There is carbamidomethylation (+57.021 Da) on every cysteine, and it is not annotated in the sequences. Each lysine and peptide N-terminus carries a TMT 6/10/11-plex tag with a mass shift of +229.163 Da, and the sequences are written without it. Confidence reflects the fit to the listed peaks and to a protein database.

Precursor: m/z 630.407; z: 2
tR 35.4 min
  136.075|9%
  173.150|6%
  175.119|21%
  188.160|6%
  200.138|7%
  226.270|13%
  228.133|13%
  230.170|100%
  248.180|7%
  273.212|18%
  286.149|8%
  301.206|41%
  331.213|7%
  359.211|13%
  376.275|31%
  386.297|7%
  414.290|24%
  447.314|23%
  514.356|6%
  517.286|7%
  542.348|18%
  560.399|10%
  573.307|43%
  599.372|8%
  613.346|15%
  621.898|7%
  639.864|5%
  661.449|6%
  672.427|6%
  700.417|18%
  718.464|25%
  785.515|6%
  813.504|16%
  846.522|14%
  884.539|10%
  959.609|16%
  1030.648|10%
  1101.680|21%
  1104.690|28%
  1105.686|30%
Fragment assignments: 376.28 is y1 | 447.31 is y2 | 560.40 is y3 | 661.45 is y4 | 718.46 is y5 | 846.52 is y6 | 959.61 is y7 | 301.21 is b1 | 414.29 is b2 | 542.35 is b3 | 599.37 is b4 | 700.42 is b5 | 813.50 is b6 | 884.54 is b7 | 273.21 is a1 | 386.30 is a2 | 514.36 is a3 | 672.43 is a5 | 621.90 is precursor-17^2 | 230.17 is tag ion
Interpretation: ALQGTIAK [almost certain, 99%]
PTMs: only the fixed ones
Calculated mass: 1258.8015 Da
Intensity explained: 59%
Bond coverage: 7 of 7
Protein match: Mitochondrial intermediate peptidase (MIPEP, Q99797)
Species: Homo sapiens
Measured neutral mass: 1258.799 Da

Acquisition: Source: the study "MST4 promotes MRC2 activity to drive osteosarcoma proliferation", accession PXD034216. The sample is from Homo sapiens. Sample conditions: strain: SaOS-2; material: osteosarcoma cells; tmt mix: MST4 overexpression and empty vector control, three replicates each. For digestion, trypsin was used. Recorded with HCD fragmentation (instrument: Orbitrap Fusion).